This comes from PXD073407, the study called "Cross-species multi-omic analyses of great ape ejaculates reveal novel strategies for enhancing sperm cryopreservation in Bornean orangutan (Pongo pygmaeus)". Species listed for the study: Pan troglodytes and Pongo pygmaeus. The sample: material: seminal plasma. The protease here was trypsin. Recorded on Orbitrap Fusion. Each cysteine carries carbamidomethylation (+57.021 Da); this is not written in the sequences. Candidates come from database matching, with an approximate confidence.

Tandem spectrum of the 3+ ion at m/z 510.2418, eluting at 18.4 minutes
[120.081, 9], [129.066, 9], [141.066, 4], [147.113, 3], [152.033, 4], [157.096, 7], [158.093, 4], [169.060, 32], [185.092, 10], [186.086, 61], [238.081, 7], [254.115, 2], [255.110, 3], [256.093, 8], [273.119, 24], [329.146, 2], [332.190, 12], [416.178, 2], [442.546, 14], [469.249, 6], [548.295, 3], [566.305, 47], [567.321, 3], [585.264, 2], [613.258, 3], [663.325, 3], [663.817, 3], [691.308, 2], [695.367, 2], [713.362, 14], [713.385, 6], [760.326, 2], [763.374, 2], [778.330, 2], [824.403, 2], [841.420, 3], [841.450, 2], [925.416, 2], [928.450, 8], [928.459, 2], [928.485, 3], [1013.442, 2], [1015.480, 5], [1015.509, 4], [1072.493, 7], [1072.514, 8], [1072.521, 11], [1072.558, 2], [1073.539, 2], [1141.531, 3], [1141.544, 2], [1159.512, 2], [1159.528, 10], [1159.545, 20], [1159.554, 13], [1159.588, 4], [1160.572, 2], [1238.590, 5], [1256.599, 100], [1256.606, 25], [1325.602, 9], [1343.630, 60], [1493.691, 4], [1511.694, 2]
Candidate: GQSPSGSSQFPHGQK - confident
Modifications: none; Molecular formula: C64H97N21O23; Error: -2.0 ppm; Backbone bonds with an ion: 11 of 14; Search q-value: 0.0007; Protein: Semenogelin-2 (SEMG2, P0C7A5); Protein's organism: Pongo pygmaeus; Precursor neutral mass: 1527.704 Da; Order not fixed by the main ion series: G1-Q2, G6-S7, G13-Q14
Interpreted peaks:
ion	m/z
immonium F	120.081
y1	147.113
int. SP-28	157.096
a2	158.093
b2-17	169.060
int. SP	185.092
b2	186.086
b3-18	255.110
b3-17	256.093
b3	273.119
int. SPSG	329.146
y3	332.190
int. PSGSS	416.178
y4	469.249
y5	566.305
y6	713.362
y7-17	824.403
y7	841.420
y8	928.459
y10	1072.514
y11-18	1141.544
y11	1159.545
y12-18	1238.590
y12	1256.599
y13	1343.630